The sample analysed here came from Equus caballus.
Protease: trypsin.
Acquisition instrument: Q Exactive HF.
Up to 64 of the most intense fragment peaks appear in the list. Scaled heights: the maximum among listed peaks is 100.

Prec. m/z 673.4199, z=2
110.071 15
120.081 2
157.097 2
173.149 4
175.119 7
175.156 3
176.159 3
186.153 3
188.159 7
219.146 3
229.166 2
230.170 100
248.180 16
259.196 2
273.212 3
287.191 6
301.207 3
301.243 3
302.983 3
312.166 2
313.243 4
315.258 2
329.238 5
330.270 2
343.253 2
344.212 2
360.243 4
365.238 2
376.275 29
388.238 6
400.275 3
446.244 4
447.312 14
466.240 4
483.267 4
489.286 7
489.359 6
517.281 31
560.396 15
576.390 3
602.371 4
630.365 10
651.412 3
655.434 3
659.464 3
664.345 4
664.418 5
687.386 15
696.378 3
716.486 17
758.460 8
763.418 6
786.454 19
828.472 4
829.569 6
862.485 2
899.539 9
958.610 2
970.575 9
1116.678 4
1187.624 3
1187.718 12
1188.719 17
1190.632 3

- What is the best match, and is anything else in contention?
  (tmt)-GTEIGVLAK(tmt) - 0.99

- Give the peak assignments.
  376.275: y1
447.312: y2
560.396: y3
659.464: y4
716.486: y5
829.569: y6
958.610: y7
287.191: b1
388.238: b2
517.281: b3
630.365: b4
687.386: b5
786.454: b6
899.539: b7
970.575: b8
259.196: a1
360.243: a2
489.286: a3
602.371: a4
758.460: a6
664.418: precursor-18(2+)
157.097: int. GV
230.170: intact tag

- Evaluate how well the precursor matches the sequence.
  A theoretical m/z of 673.4264 puts the error at -9.7 ppm.

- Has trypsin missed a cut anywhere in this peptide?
  No.